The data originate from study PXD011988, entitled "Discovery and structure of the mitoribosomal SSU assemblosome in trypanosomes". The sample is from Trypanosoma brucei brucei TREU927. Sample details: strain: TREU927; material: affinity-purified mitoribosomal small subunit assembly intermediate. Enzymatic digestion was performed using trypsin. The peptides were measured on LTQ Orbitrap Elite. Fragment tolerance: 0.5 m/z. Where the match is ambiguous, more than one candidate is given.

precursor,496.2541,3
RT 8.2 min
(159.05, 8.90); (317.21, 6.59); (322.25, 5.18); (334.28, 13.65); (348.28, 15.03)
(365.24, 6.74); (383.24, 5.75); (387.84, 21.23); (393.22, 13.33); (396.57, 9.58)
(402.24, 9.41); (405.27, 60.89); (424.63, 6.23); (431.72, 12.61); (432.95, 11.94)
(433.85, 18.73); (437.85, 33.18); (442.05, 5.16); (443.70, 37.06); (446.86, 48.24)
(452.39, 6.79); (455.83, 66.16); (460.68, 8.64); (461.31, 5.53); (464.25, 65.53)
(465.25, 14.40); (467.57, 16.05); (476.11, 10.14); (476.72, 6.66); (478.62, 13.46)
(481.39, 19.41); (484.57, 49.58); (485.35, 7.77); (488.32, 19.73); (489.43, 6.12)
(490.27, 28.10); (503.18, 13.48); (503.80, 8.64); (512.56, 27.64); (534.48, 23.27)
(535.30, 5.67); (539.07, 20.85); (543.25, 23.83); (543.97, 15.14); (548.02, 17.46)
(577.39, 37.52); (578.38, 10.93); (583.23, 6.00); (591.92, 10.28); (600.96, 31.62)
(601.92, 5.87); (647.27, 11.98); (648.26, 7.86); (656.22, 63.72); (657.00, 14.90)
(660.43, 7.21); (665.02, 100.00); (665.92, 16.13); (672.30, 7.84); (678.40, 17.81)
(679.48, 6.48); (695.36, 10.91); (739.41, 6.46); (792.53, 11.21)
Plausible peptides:
  SAQDRHNTLAAFR	99%
Mods: none; Chemical formula: C62H99N23O20; Bonds covered: 10 of 12; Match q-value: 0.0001; Protein match: Uncharacterized protein (Tb07.13M20.300, Q57YB5); Location: 1043-1055; Neutral mass: 1485.740 Da
Annotation: [(159.05, "b2"), (322.25, "y2"), (348.28, "b6++"), (393.22, "y3"), (402.24, "b4"), (405.27, "b7++"), (443.70, "y11+++"), (446.86, "b8-H2O++"), (455.83, "b8++"), (464.25, "y4"), (467.57, "y12+++"), (490.27, "precursor-H2O+++"), (512.56, "b9++"), (543.25, "y9++"), (548.02, "b10++"), (577.39, "y5"), (578.38, "y5 isotope"), (583.23, "b11++"), (600.96, "y10++"), (660.43, "y6-H2O"), (665.02, "y11++"), (678.40, "y6"), (679.48, "y6 isotope"), (695.36, "b6"), (792.53, "y7")]